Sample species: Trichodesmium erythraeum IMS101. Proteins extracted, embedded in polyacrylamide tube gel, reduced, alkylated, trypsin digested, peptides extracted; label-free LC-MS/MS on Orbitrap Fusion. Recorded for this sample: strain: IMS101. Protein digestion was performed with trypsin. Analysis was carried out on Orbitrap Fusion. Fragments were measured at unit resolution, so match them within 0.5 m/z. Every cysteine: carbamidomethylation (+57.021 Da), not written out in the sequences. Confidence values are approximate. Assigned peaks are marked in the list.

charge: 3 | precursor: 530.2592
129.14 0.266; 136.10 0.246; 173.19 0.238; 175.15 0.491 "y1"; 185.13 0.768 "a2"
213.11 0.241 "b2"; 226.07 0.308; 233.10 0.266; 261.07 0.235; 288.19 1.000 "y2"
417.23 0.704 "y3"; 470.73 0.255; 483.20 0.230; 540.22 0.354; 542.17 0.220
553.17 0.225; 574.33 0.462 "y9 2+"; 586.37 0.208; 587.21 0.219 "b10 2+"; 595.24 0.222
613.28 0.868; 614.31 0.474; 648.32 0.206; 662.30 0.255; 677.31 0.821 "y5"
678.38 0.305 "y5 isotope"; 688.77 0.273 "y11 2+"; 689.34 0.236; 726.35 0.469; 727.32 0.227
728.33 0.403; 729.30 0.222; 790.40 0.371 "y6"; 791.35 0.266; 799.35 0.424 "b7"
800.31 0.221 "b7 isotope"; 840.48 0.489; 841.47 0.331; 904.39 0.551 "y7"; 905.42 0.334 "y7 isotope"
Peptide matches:
1. DPNDDKNIM[Oxidation]LEIR: firm
PTMs: oxidation on M9; Backbone bonds with an ion: 8 of 12; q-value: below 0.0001; Source protein: Peptide chain release factor 1 (prfA, Q110D7); Location: 109-121